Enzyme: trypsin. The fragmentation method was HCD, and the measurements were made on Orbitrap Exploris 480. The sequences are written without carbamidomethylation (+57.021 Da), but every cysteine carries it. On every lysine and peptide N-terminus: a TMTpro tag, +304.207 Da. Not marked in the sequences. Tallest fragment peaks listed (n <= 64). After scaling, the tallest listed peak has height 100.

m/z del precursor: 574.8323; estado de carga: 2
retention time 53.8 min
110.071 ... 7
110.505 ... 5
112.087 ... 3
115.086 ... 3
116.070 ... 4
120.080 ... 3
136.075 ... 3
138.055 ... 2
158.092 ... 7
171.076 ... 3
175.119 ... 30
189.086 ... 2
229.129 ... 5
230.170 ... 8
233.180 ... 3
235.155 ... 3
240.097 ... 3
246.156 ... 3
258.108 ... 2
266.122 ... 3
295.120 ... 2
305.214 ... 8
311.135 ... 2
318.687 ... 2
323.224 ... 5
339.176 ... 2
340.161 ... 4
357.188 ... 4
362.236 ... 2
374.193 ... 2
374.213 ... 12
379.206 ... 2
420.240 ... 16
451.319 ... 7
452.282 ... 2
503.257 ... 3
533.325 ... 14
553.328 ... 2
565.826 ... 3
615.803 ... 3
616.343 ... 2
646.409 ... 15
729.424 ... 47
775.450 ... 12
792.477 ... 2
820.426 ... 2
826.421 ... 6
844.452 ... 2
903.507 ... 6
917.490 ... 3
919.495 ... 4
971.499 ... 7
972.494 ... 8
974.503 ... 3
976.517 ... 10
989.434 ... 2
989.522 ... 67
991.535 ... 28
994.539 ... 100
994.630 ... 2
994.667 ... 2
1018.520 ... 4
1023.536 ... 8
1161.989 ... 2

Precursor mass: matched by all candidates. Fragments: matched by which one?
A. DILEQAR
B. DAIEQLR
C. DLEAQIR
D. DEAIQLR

Option A.

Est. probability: 99%
Peak labels: 175.12 is y1, 246.16 is y2, 374.21 is y3, 503.26 is y4, 616.34 is y5, 729.42 is y6, 420.24 is b1, 533.33 is b2, 646.41 is b3, 775.45 is b4, 903.51 is b5, 158.09 is y1-NH3, 229.13 is y2-NH3, 357.19 is y3-NH3, 565.83 is prec-H2O²⁺, 112.09 is Imm-R-NH3, 305.21 is cleaved tag